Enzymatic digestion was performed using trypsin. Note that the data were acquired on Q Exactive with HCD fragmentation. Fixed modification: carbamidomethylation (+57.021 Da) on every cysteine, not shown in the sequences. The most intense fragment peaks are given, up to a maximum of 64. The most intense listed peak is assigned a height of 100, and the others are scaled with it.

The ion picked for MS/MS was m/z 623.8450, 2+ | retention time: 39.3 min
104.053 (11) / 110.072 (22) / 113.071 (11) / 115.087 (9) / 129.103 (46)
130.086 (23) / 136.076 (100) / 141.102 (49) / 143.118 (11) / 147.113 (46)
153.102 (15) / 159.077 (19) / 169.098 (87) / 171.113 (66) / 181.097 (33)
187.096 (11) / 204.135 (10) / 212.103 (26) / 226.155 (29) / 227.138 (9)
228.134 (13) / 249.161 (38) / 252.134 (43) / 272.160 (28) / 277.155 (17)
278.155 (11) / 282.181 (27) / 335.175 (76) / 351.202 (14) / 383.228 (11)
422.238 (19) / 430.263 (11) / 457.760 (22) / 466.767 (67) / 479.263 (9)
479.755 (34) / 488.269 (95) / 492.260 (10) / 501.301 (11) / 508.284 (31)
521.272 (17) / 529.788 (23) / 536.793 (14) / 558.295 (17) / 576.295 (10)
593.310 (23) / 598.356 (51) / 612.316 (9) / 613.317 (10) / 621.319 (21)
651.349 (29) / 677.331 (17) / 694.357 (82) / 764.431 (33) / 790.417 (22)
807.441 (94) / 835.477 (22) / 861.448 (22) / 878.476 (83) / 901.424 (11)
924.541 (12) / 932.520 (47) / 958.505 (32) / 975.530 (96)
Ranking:
- LGTPALTTR[+0.9840]GMK | very likely
Chemical formula: C53H95N15O17S
Monoisotopic mass: 1245.6751 Da
Precursor mass error: +0.3 ppm
Intensity explained: 60%
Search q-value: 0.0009
Order not shown by the fragments: L1-G2
Explained peaks: {"147.11": "y1", "278.16": "y2", "335.18": "y3", "492.26": "y4", "593.31": "y5", "694.36": "y6", "807.44": "y7", "878.48": "y8", "975.53": "y9", "488.27": "y9^2+", "171.11": "b2", "272.16": "b3", "129.10": "y1-H2O", "130.09": "y1-NH3", "677.33": "y6-NH3", "790.42": "y7-NH3", "861.45": "y8-NH3", "958.51": "y9-NH3", "479.26": "y9-H2O^2+", "479.76": "y9-NH3^2+", "529.79": "y10-H2O^2+", "558.30": "y11-H2O^2+", "153.10": "b2-H2O", "351.20": "b4-H2O", "422.24": "b5-H2O", "143.12": "a2", "141.10": "internal-PA-CO", "159.08": "internal-GT", "169.10": "internal-PA", "282.18": "internal-PAL", "383.23": "internal-TPAL", "104.05": "immonium M"}